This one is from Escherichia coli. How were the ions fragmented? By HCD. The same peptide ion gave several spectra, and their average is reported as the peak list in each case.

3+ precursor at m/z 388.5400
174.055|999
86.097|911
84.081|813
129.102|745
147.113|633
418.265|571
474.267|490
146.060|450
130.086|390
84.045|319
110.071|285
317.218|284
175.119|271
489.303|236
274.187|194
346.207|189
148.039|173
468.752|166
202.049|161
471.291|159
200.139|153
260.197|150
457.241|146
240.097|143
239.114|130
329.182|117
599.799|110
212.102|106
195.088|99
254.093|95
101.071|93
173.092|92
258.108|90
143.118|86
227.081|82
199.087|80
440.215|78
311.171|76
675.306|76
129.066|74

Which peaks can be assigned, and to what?
84.045 immonium E-H2O
84.081 immonium K-NH3
86.097 immonium L/I
101.071 immonium Q
129.102 y1-H2O
130.086 y1-NH3
147.113 y1
200.139 b2
260.197 y2
311.171 b3-H2O
317.218 y3
329.182 b3
418.265 y4
440.215 b4-NH3
457.241 b4
471.291 y5-H2O
489.303 y5
675.306 b5

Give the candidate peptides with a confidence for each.
1. KAEQW[Dioxidation]ATGLK (secure, 99%)

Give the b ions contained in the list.
b2, b3, b4 and b5.

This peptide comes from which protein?
Outer membrane porin F (ompF, P02931), residues 232 to 241.

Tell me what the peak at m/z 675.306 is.
m/z: 675.306 | Ion: b5 | Description: the first 5 residues (KAEQW), charge 1+

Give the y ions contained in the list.
y1, y2, y3, y4 and y5.